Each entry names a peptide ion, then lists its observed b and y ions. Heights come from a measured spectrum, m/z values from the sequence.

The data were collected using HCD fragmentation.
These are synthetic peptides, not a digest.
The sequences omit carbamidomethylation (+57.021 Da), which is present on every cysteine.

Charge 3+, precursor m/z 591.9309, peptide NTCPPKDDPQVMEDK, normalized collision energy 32
147.113	18	y1+
216.098	23	b2+
262.140	29	y2+
376.129	11	b3+
391.182	9	y3+
423.705	15	y7++
522.223	24	y4+
602.779	6	y10++
621.291	20	y5+
651.306	25	y11++
692.305	2	b12++
699.832	100	y12++
749.350	6	y6+
779.847	17	y13++
846.403	38	y7+
928.383	5	b8+
961.430	6	y8+
1076.456	9	y9+
1252.563	2	b11+
1301.604	9	y11+

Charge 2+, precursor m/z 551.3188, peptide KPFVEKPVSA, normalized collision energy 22
177.087	15	y2+
226.155	26	b2+
373.208	20	y4+
463.279	64	b8++
472.292	10	b4+
487.271	100	y9++
501.303	7	y5+
506.795	37	b9++
601.334	16	b5+
630.346	13	y6+
729.414	23	y7+
729.429	23	b6+
876.483	34	y8+
925.551	16	b8+
973.535	55	y9+

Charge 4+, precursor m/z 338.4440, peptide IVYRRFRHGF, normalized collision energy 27
166.086	6	y1+
223.108	2	y2+
360.167	1	y3+
376.889	1	b8+++
380.205	11	y8+++
413.228	100	y9+++
496.301	1	b7++
663.336	1	y5+

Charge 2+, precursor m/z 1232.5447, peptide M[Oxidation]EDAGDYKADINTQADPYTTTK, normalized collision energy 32
147.113	3	y1+
248.160	7	y2+
277.085	6	b2+
349.208	13	y3+
392.112	8	b3+
450.256	18	y4+
463.149	6	b4+
520.171	2	b5+
613.319	3	y5+
635.198	10	b6+
710.372	100	y6+
798.261	3	b7+
825.399	10	y7+
833.918	2	y15++
877.862	1	b16++
896.436	8	y8+
915.449	7	y16++
926.356	2	b8+
997.393	4	b9+
1001.474	2	y18++
1024.495	4	y9+
1036.992	5	y19++
1094.506	3	y20++
1112.420	6	b10+
1125.542	5	y10+
1225.504	4	b11+
1239.585	10	y11+
1339.547	1	b12+
1352.669	6	y12+
1440.595	1	b13+
1467.696	6	y13+
1538.733	9	y14+
1568.653	1	b14+
1639.690	1	b15+
1666.828	3	y15+
1754.717	7	b16+
1829.892	2	y16+

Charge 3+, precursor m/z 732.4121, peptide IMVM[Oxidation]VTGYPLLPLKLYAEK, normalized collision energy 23
147.113	2	y1+
245.132	52	b2+
344.200	20	b3+
481.289	15	y8++
491.236	15	b4+
537.832	3	y9++
590.304	17	b5+
642.900	18	y11++
691.352	7	b6+
724.432	7	y12++
748.373	2	b7+
752.942	39	y13++
803.466	82	y14++
853.000	65	y15++
911.437	9	b8+
926.518	76	y16++
961.572	27	y8+
976.052	100	y17++
1041.573	12	y18++
1121.573	7	b10+
1234.657	3	b11+
1284.793	8	y11+

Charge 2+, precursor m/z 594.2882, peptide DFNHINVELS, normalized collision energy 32
106.050	14	y1+
110.071	5	imm. H
219.134	30	y2+
263.103	2	b2+
371.169	9	b6++
420.704	8	b7++
485.225	3	b8++
514.204	35	b4+
627.289	42	b5+
741.331	71	b6+
840.400	78	b7+
969.442	100	b8+
1082.526	2	b9+

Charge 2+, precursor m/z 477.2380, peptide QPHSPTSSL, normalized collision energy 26
110.071	13	imm. H
132.102	95	y1+
219.134	100	y2+
306.166	14	y3+
411.691	85	b8++
450.210	30	b4+
504.266	11	y5+
648.310	13	b6+
735.342	29	b7+
822.374	47	b8+

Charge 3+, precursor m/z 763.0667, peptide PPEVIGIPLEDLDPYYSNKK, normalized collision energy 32
147.113	10	y1+
195.113	3	b2+
275.208	3	y2+
324.155	10	b3+
389.251	4	y3+
401.708	1	y6++
423.224	19	b4+
450.235	58	y7++
476.283	14	y4+
507.748	7	y8++
536.308	18	b5+
564.290	2	y9++
593.329	30	b6+
621.804	2	y10++
639.346	19	y5+
686.325	2	y11++
706.413	100	b7+
791.393	12	y13++
802.409	12	y6+
876.446	3	y15++
899.462	68	y7+
916.550	9	b9+
1014.489	18	y8+
1045.593	4	b10+
1127.573	5	y9+
1160.620	16	b11+
1242.600	6	y10+
1371.643	7	y11+
1388.731	7	b13+

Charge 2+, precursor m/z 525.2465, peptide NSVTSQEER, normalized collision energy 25
175.119	2	y1+
202.082	20	b2+
301.151	20	b3+
375.175	2	y6++
402.198	6	b4+
424.709	8	y7++
433.204	3	y3+
468.225	2	y8++
561.263	8	y4+
648.295	32	y5+
749.342	100	y6+
848.411	32	y7+